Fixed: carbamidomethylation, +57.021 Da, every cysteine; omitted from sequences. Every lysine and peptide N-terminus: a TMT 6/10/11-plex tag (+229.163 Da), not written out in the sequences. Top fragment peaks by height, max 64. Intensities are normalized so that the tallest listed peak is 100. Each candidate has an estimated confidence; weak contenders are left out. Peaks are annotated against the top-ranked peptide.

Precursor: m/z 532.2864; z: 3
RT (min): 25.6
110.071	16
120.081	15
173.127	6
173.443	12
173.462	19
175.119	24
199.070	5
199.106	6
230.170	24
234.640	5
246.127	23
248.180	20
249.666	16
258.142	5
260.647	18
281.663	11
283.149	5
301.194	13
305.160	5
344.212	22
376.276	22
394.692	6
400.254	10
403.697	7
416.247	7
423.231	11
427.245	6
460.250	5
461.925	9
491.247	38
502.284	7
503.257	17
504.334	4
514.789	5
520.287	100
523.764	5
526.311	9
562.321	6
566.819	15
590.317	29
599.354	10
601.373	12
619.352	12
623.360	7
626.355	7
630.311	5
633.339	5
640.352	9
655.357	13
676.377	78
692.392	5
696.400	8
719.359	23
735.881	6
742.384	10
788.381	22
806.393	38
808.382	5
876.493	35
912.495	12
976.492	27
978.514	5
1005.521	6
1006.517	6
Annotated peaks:
mz,ion
175.12,y1
423.23,y3
520.29,y4
260.65,y4++
619.35,y5
676.38,y6
876.49,y8
344.21,b1
491.25,b2
590.32,b3
719.36,b4
806.39,b5
976.49,b7
305.16,y2-NH3
503.26,y4-NH3
655.36,b4-CH4SO
788.38,b5-H2O
912.50,b7-CH4SO
562.32,a3
199.11,int. PT
258.14,int. SLG
120.08,immonium F
230.17,intact tag
Leading candidate: NM(+15.99)VESLGVPTFR (99%)
Calculated monoisotopic mass: 1593.8388 Da
Explained intensity: 61%
Backbone bonds with an ion: 10 of 11
Precursor neutral mass: 1593.837 Da
Order taken from the database: T10-F11

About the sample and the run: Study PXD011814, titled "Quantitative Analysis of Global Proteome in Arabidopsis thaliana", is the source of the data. Organism: Arabidopsis thaliana. Recorded for this sample: material: seedling. The digesting enzyme was trypsin. Note that the data were acquired on Q Exactive with HCD fragmentation.